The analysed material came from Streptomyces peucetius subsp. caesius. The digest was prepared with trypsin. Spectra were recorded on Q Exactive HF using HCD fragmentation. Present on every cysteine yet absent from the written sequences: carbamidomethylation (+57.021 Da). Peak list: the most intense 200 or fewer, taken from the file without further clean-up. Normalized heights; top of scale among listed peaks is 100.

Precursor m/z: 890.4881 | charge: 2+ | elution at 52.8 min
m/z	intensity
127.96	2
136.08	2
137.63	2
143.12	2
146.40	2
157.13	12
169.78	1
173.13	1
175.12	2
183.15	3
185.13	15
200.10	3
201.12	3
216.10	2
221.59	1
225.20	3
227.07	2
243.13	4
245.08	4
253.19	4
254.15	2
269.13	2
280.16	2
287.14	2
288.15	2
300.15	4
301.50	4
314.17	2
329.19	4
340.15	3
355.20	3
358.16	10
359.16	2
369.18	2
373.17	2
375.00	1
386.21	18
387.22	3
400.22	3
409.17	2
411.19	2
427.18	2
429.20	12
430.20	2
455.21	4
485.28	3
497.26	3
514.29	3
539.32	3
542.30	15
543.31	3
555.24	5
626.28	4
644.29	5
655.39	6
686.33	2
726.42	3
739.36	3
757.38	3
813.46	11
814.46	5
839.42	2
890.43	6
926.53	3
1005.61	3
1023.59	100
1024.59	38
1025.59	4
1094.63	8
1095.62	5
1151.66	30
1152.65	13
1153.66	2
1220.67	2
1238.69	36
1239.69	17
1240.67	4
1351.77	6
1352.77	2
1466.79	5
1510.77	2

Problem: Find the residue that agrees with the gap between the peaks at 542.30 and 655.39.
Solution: Gap: 113.09 | Match: leucine or isoleucine (L/I) | Residue mass: 113.08

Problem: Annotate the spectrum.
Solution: 175.12: y1; 329.19: y3; 386.21: y4; 485.28: y5; 542.30: y6; 655.39: y7; 726.42: y8; 813.46: y9; 926.53: y10; 1023.59: y11; 1094.63: y12; 1151.66: y13; 1351.77: y15; 1466.79: y16; 185.13: b2; 314.17: b3; 429.20: b4; 686.33: b7; 757.38: b8; 1238.69: b13; 369.18: y4-NH3; 411.19: b4-H2O; 739.36: b8-H2O; 1220.67: b13-H2O; 157.13: a2; 173.13: internal LS-CO; 201.12: internal LS; 216.10: internal SGA; 227.07: internal ED-H2O; 243.13: internal LE; 245.08: internal ED; 254.15: internal VGP; 340.15: internal LED-H2O; 358.16: internal LED; 373.17: internal DLSG; 539.32: internal PISAIG; 359.16: internal LED iso1; 387.22: y4 iso1; 430.20: b4 iso1; 814.46: y9 iso1; 1024.59: y11 iso1; 1025.59: y11 iso2; 1095.62: y12 iso1; 1239.69: b13 iso1; 1352.77: y15 iso1

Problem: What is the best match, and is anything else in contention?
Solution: ALEDLSGAPISAIGVGPGR
Conf.: 99%
Not ruled out: none found

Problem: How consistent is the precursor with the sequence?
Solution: Calc. m/z 890.4836, error +5.0 ppm.

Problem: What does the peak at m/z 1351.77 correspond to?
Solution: m/z 1351.77, ion y15, the last 15 residues (LSGAPISAIGVGPGR), charge 1+.

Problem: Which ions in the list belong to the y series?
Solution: y1, y3, y4, y5, y6, y7, y8, y9, y10, y11, y12, y13, y15 and y16.

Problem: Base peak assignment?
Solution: Identity of m/z 1023.59: y11 - the last 11 residues (PISAIGVGPGR), charge 1+.